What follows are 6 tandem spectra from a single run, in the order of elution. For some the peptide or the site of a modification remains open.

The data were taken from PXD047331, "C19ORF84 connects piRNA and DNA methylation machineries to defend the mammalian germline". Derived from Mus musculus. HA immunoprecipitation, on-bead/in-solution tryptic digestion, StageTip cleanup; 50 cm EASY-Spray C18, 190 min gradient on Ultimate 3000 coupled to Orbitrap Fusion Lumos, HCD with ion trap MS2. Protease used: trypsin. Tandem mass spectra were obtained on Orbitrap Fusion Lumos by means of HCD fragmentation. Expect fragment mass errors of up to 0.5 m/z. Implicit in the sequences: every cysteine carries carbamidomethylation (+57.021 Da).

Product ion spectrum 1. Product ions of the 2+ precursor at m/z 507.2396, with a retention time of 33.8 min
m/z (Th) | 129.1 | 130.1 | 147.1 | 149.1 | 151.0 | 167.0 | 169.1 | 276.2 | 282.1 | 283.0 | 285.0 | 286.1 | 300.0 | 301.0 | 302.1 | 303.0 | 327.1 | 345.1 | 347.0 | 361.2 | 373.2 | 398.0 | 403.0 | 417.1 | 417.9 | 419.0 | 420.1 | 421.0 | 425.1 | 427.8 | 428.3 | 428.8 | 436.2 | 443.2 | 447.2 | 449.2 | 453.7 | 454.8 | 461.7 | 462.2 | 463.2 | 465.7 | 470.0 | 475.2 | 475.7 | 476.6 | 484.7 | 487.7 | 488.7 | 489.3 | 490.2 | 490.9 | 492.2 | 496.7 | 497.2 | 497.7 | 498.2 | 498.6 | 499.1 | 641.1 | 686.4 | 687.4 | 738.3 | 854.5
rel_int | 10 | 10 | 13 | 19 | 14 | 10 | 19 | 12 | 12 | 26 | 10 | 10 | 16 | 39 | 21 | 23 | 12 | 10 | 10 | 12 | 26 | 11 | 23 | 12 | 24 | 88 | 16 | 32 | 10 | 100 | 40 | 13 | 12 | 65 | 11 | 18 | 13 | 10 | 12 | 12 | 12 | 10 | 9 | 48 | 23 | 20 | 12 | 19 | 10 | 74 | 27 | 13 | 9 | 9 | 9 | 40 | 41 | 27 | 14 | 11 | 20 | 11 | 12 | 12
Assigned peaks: 147.1 y(1) +K, 373.2 y(3) +PE, 641.1 b(5), 129.1 y(1)-H2O, 276.2 y(2) or b(2), 738.3 y(6) or b(6), 498.2 p-H2O 2+
Sequences that fit:
1. M[+15.9949]QVEHPEK [good, 90%]
Bond coverage: 2 of 7
Measured neutral mass: 1012.465 Da
Residues the ladder does not order: M1-H5, P6-E7

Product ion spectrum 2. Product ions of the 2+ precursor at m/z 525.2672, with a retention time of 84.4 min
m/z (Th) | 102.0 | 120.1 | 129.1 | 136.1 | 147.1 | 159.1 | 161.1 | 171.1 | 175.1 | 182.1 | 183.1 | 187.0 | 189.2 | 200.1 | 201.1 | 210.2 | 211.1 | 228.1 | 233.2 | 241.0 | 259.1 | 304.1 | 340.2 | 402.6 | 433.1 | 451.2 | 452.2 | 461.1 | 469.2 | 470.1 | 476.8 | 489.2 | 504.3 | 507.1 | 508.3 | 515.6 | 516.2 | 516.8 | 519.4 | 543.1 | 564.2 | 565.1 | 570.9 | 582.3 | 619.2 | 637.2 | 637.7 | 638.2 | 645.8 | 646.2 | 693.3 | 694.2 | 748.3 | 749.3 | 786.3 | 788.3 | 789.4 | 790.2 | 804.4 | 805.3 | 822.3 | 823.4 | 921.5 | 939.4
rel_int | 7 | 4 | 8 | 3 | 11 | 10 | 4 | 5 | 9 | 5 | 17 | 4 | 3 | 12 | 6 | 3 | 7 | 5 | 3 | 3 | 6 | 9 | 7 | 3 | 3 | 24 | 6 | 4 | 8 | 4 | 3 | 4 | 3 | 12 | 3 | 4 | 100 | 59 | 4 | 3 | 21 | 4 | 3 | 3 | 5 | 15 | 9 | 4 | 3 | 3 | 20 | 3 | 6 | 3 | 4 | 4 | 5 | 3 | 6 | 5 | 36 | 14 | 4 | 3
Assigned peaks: 175.1 y(1) +R, 304.1 y(2) +E, 451.2 y(3) +F, 564.2 y(4) +L, 693.3 y(5) +E, 822.3 y(6) +E, 921.5 y(7) +V, 228.1 b(2) +QV, 433.1 y(3)-H2O, 804.4 y(6)-H2O, 210.2 b(2)-H2O, 211.1 b(2)-NH3, 340.2 b(3)-NH3, 469.2 b(4)-NH3, 582.3 b(5)-NH3, 200.1 a(2), 516.2 p-H2O 2+, 120.1 imm(F), 452.2 y(3) iso1, 565.1 y(4) iso1, 694.2 y(5) iso1, 823.4 y(6) iso1
Sequences that fit:
1. QVEELFER [firm, 98%]
Bond coverage: 7 of 7
Measured neutral mass: 1048.520 Da
Residues the ladder does not order: none

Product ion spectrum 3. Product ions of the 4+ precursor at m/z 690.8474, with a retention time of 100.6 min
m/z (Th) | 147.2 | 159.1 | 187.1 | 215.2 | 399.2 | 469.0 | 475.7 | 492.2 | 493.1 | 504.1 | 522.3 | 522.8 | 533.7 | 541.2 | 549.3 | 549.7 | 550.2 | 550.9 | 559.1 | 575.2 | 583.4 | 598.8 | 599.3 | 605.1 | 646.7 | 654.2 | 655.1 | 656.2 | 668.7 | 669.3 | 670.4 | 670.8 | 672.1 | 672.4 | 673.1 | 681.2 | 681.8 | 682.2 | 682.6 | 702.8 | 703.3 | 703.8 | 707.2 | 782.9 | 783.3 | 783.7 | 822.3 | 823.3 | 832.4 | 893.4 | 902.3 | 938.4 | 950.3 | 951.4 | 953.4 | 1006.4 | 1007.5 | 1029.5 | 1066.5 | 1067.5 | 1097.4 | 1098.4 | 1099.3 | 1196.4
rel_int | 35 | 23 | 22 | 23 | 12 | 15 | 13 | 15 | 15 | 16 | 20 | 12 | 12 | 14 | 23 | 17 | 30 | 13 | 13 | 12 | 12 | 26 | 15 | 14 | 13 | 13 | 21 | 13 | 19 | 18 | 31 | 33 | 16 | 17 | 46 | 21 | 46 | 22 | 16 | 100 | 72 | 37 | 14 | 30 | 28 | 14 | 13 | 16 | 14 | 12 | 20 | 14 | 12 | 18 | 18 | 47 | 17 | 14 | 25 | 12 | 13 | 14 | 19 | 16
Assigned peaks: 147.2 y(1) +K, 1006.4 y(10), 504.1 y(10) 2+, 702.8 y(14) 2+, 782.9 y(15) 2+ +C, 832.4 y(16) 2+ +V, 493.1 b(4), 707.2 b(6) +TL, 893.4 b(7) +W, 950.3 b(8) +G, 475.7 b(8) 2+, 1097.4 b(9) +M[+15.9949], 549.3 b(9) 2+, 1196.4 b(10) +V, 159.1 imm(W), 1007.5 y(10) iso1
Sequences that fit:
1. QLHNTLWGM[+15.9949]VCPAETPEGHAVGLVK [good, 90%]
Bond coverage: 9 of 24
Measured neutral mass: 2759.360 Da
Residues the ladder does not order: Q1-N4, T5-L6, P12-T15, P16-V24

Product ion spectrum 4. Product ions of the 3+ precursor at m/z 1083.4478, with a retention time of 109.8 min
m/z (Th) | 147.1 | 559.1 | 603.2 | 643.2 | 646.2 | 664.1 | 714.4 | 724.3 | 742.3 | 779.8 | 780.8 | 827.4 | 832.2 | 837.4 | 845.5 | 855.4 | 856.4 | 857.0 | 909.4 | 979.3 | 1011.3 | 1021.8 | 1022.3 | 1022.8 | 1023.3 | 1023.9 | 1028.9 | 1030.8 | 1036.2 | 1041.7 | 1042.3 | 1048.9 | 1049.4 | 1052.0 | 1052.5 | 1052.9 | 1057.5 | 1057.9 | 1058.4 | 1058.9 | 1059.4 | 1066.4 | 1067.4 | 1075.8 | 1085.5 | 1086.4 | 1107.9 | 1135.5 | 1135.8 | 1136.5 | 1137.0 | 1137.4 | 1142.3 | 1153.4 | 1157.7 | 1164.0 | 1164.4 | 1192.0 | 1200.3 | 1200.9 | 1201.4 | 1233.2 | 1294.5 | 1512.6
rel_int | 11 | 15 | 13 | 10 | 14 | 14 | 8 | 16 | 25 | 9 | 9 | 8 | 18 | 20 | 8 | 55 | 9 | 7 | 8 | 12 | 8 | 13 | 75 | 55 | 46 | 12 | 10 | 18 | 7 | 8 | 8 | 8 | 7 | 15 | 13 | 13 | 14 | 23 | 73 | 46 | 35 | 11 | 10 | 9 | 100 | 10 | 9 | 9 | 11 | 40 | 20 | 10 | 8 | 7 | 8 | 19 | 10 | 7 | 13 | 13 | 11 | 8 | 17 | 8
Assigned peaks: no ion series assigned
Sequences that fit: no confident match
Measured neutral mass: 3247.322 Da

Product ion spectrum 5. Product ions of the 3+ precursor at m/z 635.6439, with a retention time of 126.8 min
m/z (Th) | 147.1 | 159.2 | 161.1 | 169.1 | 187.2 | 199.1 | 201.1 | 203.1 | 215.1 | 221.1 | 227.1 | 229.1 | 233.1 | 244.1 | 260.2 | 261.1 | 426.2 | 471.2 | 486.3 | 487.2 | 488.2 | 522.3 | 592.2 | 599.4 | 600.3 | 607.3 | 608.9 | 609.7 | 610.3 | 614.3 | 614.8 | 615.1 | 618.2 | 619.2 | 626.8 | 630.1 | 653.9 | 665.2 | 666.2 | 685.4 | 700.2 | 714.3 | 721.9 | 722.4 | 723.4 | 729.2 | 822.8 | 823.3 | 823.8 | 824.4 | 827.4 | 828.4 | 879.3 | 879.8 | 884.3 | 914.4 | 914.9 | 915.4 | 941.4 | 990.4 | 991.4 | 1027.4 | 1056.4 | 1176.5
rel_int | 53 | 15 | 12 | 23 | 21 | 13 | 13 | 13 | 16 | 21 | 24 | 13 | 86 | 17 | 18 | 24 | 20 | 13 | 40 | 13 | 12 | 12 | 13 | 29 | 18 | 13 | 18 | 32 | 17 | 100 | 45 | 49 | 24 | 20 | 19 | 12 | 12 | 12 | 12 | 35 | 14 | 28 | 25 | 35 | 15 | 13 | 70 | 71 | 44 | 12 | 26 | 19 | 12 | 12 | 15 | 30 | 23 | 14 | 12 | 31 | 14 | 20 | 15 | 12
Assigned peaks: 147.1 y(1) +K, 260.2 y(2) +L, 486.3 y(4) +PE, 599.4 y(5) +L, 714.3 y(6) +D, 827.4 y(7) +L, 990.4 y(8) +Y, 1176.5 y(9) +W, 722.4 y(11) 2+ +EH, 822.8 y(13) 2+ +SD, 879.3 y(14) 2+ +I, 261.1 b(2) +M[+15.9949]I, 592.2 b(5) +SDE, 729.2 b(6) +H, 653.9 b(10) 2+, 233.1 a(2), 159.2 imm(W), 487.2 y(4) iso1, 991.4 y(8) iso1
Sequences that fit:
1. M[+15.9949]ISDEHWYLDLPELK [firm, 99%]
Bond coverage: 12 of 14
Measured neutral mass: 1903.910 Da
Residues the ladder does not order: S3-D4, P12-E13

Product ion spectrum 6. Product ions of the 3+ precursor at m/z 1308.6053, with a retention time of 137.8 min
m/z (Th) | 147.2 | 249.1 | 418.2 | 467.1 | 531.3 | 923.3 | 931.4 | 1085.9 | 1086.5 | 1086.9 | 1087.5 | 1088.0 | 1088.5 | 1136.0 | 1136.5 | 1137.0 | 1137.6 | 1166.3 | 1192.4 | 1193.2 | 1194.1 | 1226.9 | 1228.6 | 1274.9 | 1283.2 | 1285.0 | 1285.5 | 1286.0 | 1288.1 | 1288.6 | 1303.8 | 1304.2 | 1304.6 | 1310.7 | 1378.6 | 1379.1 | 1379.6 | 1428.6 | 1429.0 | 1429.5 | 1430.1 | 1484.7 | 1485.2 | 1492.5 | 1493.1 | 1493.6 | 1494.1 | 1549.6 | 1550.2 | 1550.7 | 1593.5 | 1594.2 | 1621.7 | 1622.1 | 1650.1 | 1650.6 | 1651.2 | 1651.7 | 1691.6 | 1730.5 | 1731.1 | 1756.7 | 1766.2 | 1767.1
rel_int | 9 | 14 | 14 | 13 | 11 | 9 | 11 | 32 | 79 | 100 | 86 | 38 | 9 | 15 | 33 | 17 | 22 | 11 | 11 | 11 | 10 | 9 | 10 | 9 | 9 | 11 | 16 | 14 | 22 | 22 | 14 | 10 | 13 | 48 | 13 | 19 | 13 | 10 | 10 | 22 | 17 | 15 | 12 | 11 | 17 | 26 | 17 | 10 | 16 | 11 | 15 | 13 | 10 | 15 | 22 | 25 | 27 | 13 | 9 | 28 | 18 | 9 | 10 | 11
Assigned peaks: 418.2 y(4), 531.3 y(5) +I, 1086.5 y(19) 2+, 1136.0 y(20) 2+ +V, 1192.4 y(21) 2+ +L, 1285.0 y(23) 2+ +NA, 1428.6 y(26) 2+ +TSV, 1492.5 y(27) 2+ +Q, 249.1 b(2) +TM[+15.9949], 467.1 b(4) +M[+15.9949]A, 923.3 b(9)-H2O
Sequences that fit:
1. TM[+15.9949]M[+15.9949]ACGGSIQTSVNALVPDVLGHCQVFEETQIGGER [good, 90%]
Bond coverage: 10 of 35
Measured neutral mass: 3922.794 Da
Residues the ladder does not order: T1-M2, M3-A4, C5-I9, T11-V13, N14-A15, P18-Q31, G33-R36